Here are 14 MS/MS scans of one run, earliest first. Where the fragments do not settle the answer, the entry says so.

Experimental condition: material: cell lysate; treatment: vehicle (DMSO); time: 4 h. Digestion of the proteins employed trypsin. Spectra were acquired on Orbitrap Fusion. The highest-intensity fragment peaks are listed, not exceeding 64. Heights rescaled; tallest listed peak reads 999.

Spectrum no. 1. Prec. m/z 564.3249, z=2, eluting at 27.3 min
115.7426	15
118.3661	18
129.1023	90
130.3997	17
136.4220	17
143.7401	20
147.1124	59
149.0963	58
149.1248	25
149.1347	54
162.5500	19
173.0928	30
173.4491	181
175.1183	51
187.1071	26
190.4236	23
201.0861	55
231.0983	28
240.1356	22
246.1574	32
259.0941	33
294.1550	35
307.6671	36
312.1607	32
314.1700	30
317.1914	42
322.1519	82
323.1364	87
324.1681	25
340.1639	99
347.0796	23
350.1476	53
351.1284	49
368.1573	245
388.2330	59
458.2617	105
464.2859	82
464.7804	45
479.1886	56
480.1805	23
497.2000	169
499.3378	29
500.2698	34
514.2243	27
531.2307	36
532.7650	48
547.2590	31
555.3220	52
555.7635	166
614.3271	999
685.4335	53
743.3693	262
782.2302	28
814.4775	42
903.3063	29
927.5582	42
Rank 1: AEIEK(cm)RPVK (0.40); something else (0.60)
Labelled peaks: 129.1023 y1-H2O+; 147.1124 y1+; 173.0928 a2+; 201.0861 b2+; 314.1700 b3+; 464.2859 y7++; 499.3378 y4+; 555.3220 precursor-H2O++; 685.4335 y5+; 814.4775 y6+; 927.5582 y7+

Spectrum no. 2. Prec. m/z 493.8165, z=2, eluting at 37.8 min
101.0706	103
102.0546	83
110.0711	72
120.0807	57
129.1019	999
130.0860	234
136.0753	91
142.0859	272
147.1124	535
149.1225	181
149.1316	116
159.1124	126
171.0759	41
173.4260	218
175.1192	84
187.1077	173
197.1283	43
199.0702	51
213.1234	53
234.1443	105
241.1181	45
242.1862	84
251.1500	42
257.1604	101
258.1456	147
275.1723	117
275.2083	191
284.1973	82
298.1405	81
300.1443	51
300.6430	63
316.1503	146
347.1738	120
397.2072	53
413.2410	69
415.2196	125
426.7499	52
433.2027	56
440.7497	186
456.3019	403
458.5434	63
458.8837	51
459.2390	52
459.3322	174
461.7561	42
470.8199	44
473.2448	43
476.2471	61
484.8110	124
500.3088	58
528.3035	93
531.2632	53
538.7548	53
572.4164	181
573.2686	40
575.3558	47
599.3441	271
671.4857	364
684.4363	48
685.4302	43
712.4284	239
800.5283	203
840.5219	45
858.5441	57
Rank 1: K(cm)EVIALKK (0.75); something else (0.25)
Labelled peaks: 102.0546 immonium E; 129.1019 y1-H2O+; 130.0860 y1-NH3+; 147.1124 y1+; 159.1124 a1+; 275.2083 y2+; 284.1973 int. VIA; 298.1405 b2-H2O+; 316.1503 b2+; 397.2072 b3-H2O+; 413.2410 int. EVIA; 415.2196 b3+; 459.3322 y4+; 484.8110 precursor-H2O++; 500.3088 a4+; 528.3035 b4+; 572.4164 y5+; 599.3441 b5+; 671.4857 y6+; 684.4363 a6+; 712.4284 b6+; 800.5283 y7+; 840.5219 b7+

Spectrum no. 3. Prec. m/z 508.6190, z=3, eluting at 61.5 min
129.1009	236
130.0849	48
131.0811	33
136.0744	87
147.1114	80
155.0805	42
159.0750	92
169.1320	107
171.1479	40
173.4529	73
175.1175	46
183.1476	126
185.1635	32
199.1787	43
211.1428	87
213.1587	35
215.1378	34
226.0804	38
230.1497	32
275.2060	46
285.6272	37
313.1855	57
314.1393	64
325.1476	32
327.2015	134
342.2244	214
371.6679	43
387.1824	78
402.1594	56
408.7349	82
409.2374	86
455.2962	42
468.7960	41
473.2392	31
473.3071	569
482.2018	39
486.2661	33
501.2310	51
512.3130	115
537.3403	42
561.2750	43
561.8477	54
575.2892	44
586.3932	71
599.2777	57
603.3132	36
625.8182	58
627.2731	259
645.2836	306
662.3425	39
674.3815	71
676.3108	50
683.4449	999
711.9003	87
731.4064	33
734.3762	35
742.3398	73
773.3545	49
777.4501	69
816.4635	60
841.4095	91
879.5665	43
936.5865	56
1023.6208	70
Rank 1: TGS(fo)QVSGPVPLPTKK (0.80); (fo)-TGSQVSGPVPLPTKK (0.10); something else (0.10)
Labelled peaks for the first candidate: 129.1009 y1-H2O+; 130.0849 y1-NH3+; 131.0811 a2+; 147.1114 y1+; 155.0805 int. GP; 159.0750 b2+; 183.1476 int. PL-CO; 211.1428 int. PL; 230.1497 int. TK; 275.2060 y2+; 327.2015 int. PTK; 342.2244 y6++; 402.1594 b4+; 455.2962 y4-H2O+; 468.7960 y9++; 473.3071 y4+; 501.2310 b5+; 512.3130 y10++; 537.3403 int. PLPTK; 561.8477 y11++; 586.3932 y5+; 627.2731 b7-H2O+; 645.2836 b7+; 674.3815 y13-H2O++; 683.4449 y6+; 711.9003 y14++; 742.3398 b8+; 841.4095 b9+; 879.5665 y8+; 936.5865 y9+; 1023.6208 y10+

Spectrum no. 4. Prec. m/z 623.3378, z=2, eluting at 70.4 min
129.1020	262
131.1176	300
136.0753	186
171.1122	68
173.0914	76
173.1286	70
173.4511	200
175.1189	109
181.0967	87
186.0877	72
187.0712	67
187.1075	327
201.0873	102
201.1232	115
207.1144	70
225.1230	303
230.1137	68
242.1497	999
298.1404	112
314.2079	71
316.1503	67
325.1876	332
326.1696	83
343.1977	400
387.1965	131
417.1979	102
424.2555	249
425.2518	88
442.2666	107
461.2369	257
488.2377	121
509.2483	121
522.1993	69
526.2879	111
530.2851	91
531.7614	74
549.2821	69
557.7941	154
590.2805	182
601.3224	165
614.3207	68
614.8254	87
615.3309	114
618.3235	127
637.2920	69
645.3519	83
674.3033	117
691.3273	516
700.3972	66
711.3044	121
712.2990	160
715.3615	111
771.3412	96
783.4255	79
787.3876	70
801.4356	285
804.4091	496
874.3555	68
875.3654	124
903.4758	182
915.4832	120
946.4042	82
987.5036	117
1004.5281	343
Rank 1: IQTVITEK(cm)ANA (0.75); something else (0.25)
Labelled peaks: 173.1286 int. TV-CO; 186.0877 y2-H2O+; 187.0712 y2-NH3+; 201.1232 int. TV; 225.1230 b2-NH3+; 230.1137 int. QT; 242.1497 b2+; 298.1404 int. EK(cm)-H2O; 314.2079 int. TVI; 316.1503 int. EK(cm); 325.1876 b3-H2O+; 326.1696 b3-NH3+; 343.1977 b3+; 417.1979 int. TEK(cm); 424.2555 b4-H2O+; 442.2666 b4+; 461.2369 y4+; 488.2377 int. TEK(cm)A; 530.2851 int. ITEK(cm); 557.7941 y10-H2O++; 590.2805 y5+; 614.8254 precursor-NH3++; 615.3309 precursor-NH3++ 13C; 674.3033 y6-NH3+; 691.3273 y6+; 787.3876 y7-NH3+; 804.4091 y7+; 903.4758 y8+; 987.5036 y9-NH3+; 1004.5281 y9+

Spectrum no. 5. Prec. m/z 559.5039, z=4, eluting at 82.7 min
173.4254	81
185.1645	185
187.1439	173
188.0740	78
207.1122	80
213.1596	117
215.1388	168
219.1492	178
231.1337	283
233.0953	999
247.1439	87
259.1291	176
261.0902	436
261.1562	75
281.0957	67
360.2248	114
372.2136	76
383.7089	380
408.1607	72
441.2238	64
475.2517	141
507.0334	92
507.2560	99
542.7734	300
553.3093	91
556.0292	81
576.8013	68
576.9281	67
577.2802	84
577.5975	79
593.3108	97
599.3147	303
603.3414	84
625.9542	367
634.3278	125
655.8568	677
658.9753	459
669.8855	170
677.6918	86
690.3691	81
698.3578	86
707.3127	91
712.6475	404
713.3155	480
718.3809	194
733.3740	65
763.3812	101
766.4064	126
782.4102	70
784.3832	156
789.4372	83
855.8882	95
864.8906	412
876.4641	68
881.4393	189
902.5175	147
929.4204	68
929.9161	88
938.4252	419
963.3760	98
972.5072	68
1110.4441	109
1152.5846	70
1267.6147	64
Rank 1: VC[+58.0055]VFC[+58.0055]GDKN[+0.9840]GTIDYKDVNK (0.90)
Labelled peaks: 187.1439 int. TI-CO; 215.1388 int. TI; 219.1492 int. VF-CO; 233.0953 a2+; 247.1439 int. VF; 261.0902 b2+; 261.1562 y2+; 360.2248 y3+; 383.7089 y6++; 408.1607 int. C[+58.0055]VF; 441.2238 y7++; 475.2517 y4+; 576.8013 y10++; 576.9281 y15+++; 603.3414 y5+; 625.9542 y16+++; 658.9753 y17+++; 698.3578 y12++; 712.6475 y18+++; 766.4064 y6+; 784.3832 y14++; 855.8882 y15-H2O++; 864.8906 y15++; 881.4393 y7+; 929.4204 y16-H2O++; 929.9161 y16-NH3++; 938.4252 y16++; 1152.5846 y10+; 1267.6147 y11+

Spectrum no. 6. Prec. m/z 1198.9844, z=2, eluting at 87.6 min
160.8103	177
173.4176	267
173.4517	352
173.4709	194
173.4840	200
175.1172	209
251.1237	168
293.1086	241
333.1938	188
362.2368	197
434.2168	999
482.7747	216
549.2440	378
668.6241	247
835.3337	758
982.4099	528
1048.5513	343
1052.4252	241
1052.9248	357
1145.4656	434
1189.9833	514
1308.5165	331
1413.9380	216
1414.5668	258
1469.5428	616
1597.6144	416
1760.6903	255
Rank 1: YESQQYKC[+58.0055]YYFGGGDDGAMR picked at isotope +1 (0.90)
Labelled peaks: 175.1172 y1+; 293.1086 b2+; 434.2168 y4+; 549.2440 y5+; 835.3337 y9+; 982.4099 y10+; 1052.4252 y18++; 1052.9248 y18++ 13C; 1145.4656 y11+; 1189.9833 precursor-NH3++; 1308.5165 y12+; 1414.5668 b10+; 1469.5428 y13+; 1597.6144 y14+; 1760.6903 y15+

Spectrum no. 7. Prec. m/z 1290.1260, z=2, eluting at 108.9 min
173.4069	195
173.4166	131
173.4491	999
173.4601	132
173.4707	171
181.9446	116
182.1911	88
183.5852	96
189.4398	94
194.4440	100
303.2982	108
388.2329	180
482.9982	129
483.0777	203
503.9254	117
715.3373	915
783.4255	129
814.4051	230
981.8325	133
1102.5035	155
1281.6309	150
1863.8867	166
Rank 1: GALKNLADQEGYEEFVVPDDVGGR picked at isotope +1 (0.50); GALKNLADEEGYEEFVVPDDVGGR (0.05); something else (0.45)
Labelled peaks for the first candidate: 388.2329 y4+; 715.3373 y7+; 783.4255 b8+; 814.4051 y8+; 1863.8867 b17+

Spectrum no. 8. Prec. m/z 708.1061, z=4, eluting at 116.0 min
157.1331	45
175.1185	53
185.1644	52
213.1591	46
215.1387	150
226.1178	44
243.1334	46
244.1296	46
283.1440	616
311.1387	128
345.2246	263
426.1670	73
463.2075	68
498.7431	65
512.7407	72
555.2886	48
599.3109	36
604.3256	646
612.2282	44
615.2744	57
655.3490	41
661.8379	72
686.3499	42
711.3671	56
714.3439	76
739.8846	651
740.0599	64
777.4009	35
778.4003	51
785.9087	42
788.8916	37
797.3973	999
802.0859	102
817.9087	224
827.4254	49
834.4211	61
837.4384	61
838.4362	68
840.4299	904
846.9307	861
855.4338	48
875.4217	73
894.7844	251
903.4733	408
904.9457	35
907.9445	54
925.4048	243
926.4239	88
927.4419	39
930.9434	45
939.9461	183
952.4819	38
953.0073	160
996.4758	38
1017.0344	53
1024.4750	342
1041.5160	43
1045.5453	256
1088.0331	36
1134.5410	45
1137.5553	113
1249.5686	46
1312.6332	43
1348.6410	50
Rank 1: unassigned

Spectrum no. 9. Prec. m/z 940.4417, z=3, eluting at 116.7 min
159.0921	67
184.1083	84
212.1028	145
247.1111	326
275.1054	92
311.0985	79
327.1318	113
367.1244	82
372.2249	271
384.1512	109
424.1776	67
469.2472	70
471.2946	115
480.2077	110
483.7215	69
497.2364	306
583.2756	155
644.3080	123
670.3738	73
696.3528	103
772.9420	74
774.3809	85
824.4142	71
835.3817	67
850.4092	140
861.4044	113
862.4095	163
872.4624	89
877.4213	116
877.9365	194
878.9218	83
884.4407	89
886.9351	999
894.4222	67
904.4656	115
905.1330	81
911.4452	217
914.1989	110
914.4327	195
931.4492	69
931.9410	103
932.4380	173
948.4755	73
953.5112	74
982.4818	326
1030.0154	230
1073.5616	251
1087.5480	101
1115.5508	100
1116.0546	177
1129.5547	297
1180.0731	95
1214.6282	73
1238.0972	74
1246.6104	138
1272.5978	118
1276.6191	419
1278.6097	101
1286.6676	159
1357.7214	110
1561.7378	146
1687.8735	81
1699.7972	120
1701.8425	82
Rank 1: C[+58.0055]IADGAGNPDVDVWTYFKHEAVPQK picked at isotope +1 (0.65); C[+58.0055]IADGAGN[+0.9840]PDVDVWTYFKHEAVPQK (0.10); something else (0.25)
Labelled peaks for the first candidate: 159.0921 immonium W; 247.1111 a2+; 275.1054 b2+; 372.2249 y3+; 471.2946 y4+; 1030.0154 y17++; 1115.5508 y19++; 1116.0546 y19++ 13C; 1272.5978 b23++

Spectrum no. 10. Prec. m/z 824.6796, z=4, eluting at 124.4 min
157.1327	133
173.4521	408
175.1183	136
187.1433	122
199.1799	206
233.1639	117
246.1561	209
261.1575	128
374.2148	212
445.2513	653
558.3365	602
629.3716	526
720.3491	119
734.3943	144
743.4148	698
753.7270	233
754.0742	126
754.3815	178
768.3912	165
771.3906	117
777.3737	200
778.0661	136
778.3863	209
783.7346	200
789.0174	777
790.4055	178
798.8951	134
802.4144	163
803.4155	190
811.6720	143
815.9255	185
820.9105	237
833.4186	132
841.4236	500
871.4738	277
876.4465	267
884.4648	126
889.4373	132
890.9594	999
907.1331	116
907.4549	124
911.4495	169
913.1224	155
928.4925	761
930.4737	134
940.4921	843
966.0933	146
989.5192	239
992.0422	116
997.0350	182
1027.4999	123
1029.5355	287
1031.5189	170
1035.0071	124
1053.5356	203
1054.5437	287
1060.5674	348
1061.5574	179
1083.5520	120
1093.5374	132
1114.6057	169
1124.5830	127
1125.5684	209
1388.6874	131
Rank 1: IIDKEYADAYRETLVVLDGTTGQNALAQAR picked at isotope +1 (0.99)
Elemental formula: C143H232N40O49
Labelled peaks: 175.1183 y1+; 199.1799 a2+; 246.1561 y2+; 374.2148 y3+; 445.2513 y4+; 558.3365 y5+; 629.3716 y6+; 743.4148 y7+; 841.4236 b14++; 871.4738 y8+; 889.4373 b24+++; 890.9594 b15++; 913.1224 b25+++; 928.4925 y9+; 940.4921 b16++; 997.0350 b17++; 1029.5355 y10+; 1054.5437 b18++; 1124.5830 b20-H2O++

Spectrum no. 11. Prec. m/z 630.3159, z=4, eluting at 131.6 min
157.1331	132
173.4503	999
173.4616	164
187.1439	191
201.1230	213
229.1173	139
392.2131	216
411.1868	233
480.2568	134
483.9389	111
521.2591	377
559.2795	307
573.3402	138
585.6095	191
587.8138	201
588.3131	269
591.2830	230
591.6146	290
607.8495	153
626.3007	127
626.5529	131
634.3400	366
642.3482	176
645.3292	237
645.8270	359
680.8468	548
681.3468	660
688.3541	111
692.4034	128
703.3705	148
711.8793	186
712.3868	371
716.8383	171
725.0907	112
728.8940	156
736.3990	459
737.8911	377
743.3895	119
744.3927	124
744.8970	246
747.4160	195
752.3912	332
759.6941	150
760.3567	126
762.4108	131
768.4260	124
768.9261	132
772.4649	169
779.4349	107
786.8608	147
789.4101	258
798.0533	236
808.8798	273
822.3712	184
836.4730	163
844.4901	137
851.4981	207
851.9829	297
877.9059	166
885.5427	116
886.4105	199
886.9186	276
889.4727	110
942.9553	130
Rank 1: KLDGIDFLGQGTIYPDIIESGTK and a calcium ion in place of two protons (+37.947 Da), position not fixed by the fragments (0.40); something else (0.60)
Labelled peaks: 392.2131 y4+; 480.2568 b9++; 521.2591 y5+; 634.3400 y6+; 642.3482 b6+; 747.4160 y7+; 752.3912 b14-H2O++; 789.4101 b7+; 808.8798 y15++; 877.9059 b16-NH3++; 886.4105 b16++; 886.9186 b16++ 13C; 942.9553 b17++

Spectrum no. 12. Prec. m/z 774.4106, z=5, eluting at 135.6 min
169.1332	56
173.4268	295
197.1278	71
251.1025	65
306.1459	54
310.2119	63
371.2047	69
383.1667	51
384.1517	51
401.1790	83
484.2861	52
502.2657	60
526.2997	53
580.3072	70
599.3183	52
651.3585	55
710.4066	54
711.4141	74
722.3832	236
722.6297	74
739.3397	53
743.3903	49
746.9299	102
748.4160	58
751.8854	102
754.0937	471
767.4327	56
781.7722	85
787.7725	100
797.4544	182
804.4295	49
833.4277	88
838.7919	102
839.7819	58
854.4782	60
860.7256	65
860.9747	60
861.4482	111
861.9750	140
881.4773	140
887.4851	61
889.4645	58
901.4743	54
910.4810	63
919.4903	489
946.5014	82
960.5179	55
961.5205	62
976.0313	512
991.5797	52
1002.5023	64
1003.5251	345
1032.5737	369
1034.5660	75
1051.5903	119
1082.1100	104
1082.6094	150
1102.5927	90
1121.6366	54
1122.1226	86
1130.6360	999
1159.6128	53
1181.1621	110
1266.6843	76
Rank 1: unknown

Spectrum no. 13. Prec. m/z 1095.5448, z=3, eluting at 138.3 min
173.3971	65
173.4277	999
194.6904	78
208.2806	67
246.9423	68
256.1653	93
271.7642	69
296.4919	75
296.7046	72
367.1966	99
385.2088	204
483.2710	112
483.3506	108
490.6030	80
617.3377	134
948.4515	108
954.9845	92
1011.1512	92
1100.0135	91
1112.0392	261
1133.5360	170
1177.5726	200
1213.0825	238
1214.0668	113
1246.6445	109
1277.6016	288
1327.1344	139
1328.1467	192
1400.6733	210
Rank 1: AIAEVFVEAMGEEGKYAELLGKESDTNAGVR picked at isotope +1 (0.90)
Elemental formula: C142H227N37O50S
Labelled peaks: 256.1653 b3+; 367.1966 b4-H2O+; 385.2088 b4+; 617.3377 y6+; 948.4515 y9+; 1112.0392 y21++; 1133.5360 y11+; 1177.5726 y22++; 1213.0825 y23++; 1246.6445 y12+; 1277.6016 y24++; 1327.1344 y25++; 1400.6733 y26++

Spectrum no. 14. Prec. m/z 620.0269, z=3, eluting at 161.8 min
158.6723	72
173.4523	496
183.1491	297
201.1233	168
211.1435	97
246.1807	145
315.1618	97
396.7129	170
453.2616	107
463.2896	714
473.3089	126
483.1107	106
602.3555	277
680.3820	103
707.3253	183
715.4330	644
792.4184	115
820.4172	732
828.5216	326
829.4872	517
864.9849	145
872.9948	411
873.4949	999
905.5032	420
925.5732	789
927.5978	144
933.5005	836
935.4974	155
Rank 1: ISNIQELLPLLEQVVK and a sodium ion in place of a proton (+21.982 Da), position not fixed by the fragments (0.90)
Labelled peaks: 183.1491 int. LP-CO; 201.1233 b2+; 211.1435 int. LP; 246.1807 y2+; 315.1618 b3+; 463.2896 y8++; 473.3089 y4+; 602.3555 y5+; 707.3253 b6+; 715.4330 y6+; 792.4184 a7+; 820.4172 b7+; 828.5216 y7+; 829.4872 y14++; 872.9948 y15++; 905.5032 a8+; 925.5732 y8+; 933.5005 b8+